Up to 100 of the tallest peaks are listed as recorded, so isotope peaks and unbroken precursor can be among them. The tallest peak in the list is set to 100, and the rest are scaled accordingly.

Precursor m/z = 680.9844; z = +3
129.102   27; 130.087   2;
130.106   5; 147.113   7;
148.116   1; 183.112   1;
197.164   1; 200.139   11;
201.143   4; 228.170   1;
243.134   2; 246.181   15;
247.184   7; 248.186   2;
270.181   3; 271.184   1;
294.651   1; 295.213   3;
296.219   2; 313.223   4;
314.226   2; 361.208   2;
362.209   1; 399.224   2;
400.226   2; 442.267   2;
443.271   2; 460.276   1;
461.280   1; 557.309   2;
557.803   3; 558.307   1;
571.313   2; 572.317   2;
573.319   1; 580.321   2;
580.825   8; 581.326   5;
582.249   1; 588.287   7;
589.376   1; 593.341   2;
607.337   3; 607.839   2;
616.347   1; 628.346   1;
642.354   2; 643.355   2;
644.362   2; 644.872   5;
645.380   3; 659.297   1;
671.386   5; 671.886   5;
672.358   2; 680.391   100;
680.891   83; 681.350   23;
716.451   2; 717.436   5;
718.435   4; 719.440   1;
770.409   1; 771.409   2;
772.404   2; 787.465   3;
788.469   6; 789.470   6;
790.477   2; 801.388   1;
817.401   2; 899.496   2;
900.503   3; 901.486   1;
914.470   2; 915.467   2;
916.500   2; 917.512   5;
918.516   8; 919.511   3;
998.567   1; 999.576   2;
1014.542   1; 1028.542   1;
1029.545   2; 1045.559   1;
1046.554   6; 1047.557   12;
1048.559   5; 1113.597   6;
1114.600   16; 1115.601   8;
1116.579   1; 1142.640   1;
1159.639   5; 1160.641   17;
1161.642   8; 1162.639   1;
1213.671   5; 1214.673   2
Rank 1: EVSHEPTQSGATTQPQMGR, weak, 60% / something unlisted, weak, 40%
Precursor neutral mass: 2039.931 Da
Annotation:
817.40 → y7+
582.25 → b5+
294.65 → y5++
Probable second peptide in the scan: AKLEEAGAKVDVK (2+, m/z 679.39): y1+ 147.11, b2+ 200.14, y2+ 246.18, b3+ 313.22, y3+ 361.21, b4+ 442.27, y4+ 460.28, b5+ 571.31, b8+ 770.41, y8+ 787.47, y10+ 1045.56

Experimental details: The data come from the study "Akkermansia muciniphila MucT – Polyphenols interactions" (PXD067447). The analysed material came from Akkermansia muciniphila ATCC BAA-835. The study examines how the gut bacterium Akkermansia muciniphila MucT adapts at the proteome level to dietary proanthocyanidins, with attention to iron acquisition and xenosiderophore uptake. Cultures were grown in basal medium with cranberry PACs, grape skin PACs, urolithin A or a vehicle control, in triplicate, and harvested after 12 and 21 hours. For digestion, trypsin was used. Spectra were recorded on Orbitrap Exploris 480 using HCD fragmentation.